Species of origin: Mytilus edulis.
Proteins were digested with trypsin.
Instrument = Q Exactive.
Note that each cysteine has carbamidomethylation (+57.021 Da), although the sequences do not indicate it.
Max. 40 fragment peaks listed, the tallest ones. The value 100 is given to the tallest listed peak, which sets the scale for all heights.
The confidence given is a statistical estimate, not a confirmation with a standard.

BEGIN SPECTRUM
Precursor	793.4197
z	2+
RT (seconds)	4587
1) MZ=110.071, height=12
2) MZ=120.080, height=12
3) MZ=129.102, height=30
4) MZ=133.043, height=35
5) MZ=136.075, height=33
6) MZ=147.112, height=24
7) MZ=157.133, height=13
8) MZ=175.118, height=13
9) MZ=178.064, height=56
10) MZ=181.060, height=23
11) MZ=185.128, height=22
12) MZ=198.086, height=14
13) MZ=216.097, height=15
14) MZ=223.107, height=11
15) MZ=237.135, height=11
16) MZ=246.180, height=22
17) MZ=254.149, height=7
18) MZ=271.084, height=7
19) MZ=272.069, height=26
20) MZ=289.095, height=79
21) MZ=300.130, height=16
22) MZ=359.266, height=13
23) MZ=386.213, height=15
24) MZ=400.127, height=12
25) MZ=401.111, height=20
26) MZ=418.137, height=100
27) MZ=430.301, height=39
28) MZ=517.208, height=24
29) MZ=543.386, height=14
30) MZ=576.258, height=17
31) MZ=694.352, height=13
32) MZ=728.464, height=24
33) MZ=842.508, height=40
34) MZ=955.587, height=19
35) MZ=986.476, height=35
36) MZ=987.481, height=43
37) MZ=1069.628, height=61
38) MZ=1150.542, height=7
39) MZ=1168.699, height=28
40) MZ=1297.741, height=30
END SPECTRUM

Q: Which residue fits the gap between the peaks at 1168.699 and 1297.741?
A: The interval measures 129.042 and matches glutamate (E), residue mass 129.043.

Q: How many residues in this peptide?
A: It has 14 residues.

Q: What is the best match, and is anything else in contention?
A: CQEVNLNGQIAIVK (confidence 0.99)

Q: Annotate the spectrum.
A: 129.102: y1-H2O, 133.043: a1, 147.112: y1, 157.133: int. IA-CO, 185.128: int. IA, 246.180: y2, 271.084: b2-H2O, 272.069: b2-NH3, 289.095: b2, 300.130: int. NGQ, 359.266: y3, 400.127: b3-H2O, 401.111: b3-NH3, 418.137: b3, 430.301: y4, 517.208: b4, 543.386: y5, 728.464: y7, 842.508: y8, 955.587: y9, 1069.628: y10, 1168.699: y11, 1297.741: y12

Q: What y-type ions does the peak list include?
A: y1, y2, y3, y4, y5, y7, y8, y9, y10, y11 and y12.